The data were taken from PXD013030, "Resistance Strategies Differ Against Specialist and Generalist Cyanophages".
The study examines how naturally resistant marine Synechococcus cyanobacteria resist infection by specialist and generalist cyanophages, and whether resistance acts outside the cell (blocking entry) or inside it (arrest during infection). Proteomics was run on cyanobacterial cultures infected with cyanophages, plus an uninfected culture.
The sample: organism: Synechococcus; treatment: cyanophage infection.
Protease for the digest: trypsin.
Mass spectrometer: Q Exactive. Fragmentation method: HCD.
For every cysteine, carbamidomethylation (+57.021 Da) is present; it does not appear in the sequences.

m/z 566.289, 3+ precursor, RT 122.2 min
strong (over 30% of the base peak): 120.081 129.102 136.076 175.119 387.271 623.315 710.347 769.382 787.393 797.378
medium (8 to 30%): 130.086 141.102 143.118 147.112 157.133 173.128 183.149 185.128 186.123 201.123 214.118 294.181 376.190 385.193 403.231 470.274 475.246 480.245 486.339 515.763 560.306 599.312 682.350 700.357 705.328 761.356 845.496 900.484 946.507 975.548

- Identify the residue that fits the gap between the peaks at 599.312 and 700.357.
  The residue matching the gap of 101.045 is threonine (T), residue mass 101.048.

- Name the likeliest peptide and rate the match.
  RAELETSISSGYLDR
Assignment confidence: very strong
Other contenders: -

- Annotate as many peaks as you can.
  immonium Y 136.076; int SI-CO 173.128; y1 175.119; int SI 201.123; b7-H2O²⁺ 385.193; y3 403.231; b4 470.274; b5 599.312; y5 623.315; b6-H2O 682.350; b6 700.357; y6 710.347; b7-H2O 769.382; b7 787.393; y7 797.378; b8 900.484

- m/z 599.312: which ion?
  The peak at m/z 599.312 belongs to b5, i.e. the first 5 residues (RAELE), charge 1+.

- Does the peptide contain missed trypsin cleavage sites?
  1 altogether: after R1.

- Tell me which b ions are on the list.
  b4, b5, b6, b7 and b8.

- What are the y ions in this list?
  y1, y3, y5, y6 and y7.